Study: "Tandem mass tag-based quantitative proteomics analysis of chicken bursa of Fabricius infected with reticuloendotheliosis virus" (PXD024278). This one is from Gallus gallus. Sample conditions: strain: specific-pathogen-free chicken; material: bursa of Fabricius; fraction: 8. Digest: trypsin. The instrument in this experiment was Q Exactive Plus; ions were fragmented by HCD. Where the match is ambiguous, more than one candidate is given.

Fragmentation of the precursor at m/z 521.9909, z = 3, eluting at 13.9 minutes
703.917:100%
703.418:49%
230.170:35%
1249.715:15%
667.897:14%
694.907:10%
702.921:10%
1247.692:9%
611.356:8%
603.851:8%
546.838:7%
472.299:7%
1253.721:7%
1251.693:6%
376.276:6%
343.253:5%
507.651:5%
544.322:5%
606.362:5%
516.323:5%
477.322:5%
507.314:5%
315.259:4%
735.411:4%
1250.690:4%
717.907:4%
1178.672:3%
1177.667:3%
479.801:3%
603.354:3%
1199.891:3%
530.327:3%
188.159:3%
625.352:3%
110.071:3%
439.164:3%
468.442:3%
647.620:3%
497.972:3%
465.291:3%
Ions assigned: whole tag at 230.170, a1 at 315.259, b1 at 343.253, y1 at 376.276, b2 at 472.299, y2 at 477.322, b4++ at 479.801, b5++ at 544.322, y5++ at 546.838, y3 at 606.362, y6++ at 611.356, y4 at 735.411
Candidate: [TMT6plex]-LEK[TMT6plex]EETK[TMT6plex] [0.99]
Modifications: a TMT 6/10/11-plex tag on the N-terminus, a TMT 6/10/11-plex tag on K3 and a TMT 6/10/11-plex tag on K7
Chemical formula: C61[13C]12H125N12[15N]3O21
Theoretical neutral mass: 1562.9488 Da
Intensity explained: 24%
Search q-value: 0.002
Residues whose order the peaks leave open: none